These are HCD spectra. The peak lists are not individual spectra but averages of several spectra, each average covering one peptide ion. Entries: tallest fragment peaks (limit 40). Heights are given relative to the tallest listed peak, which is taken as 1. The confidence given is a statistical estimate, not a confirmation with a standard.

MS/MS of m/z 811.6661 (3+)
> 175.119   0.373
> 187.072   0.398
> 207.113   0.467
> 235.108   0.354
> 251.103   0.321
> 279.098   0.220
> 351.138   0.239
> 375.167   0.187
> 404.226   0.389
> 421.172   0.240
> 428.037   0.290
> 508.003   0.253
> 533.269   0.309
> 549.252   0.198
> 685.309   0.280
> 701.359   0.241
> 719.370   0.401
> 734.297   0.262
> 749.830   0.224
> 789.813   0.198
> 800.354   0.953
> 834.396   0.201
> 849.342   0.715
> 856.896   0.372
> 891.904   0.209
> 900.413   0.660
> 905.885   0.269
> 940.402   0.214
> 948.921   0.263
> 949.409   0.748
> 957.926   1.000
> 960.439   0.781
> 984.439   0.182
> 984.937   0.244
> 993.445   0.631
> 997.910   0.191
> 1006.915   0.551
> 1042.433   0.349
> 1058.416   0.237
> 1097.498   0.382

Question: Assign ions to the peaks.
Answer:
  175.119 y1 +R
  404.226 y4 +SAA
  533.269 y5 +E
  719.370 y7 +SV
  834.396 y8 +D
  1058.416 y10 +GS(ph)
  734.297 y14 2+
  849.342 y16 2+ +TE
  905.885 y17 2+ +L
  949.409 y18 2+ +S
  1006.915 y19 2+ +D
  1042.433 y20 2+ +A
  187.072 b2 +AD
  421.172 b4 +YA
  701.359 y7-H2O
  960.439 y10-H3PO4
  1097.498 y11-H3PO4
  549.252 y11-H3PO4 2+
  685.309 y14-H3PO4 2+
  749.830 y15-H3PO4 2+
  789.813 y15-H2O 2+
  800.354 y16-H3PO4 2+
  856.896 y17-H3PO4 2+
  900.413 y18-H3PO4 2+
  940.402 y18-H2O 2+
  957.926 y19-H3PO4 2+
  997.910 y19-H2O 2+
  993.445 y20-H3PO4 2+
  207.113 internal-YA-CO
  235.108 internal-YA
  251.103 internal-DY-CO
  279.098 internal-DY

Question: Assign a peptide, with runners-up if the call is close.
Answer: ADYADSLTENGTHGS(ph)DSVESAAR
Estimated confidence: strong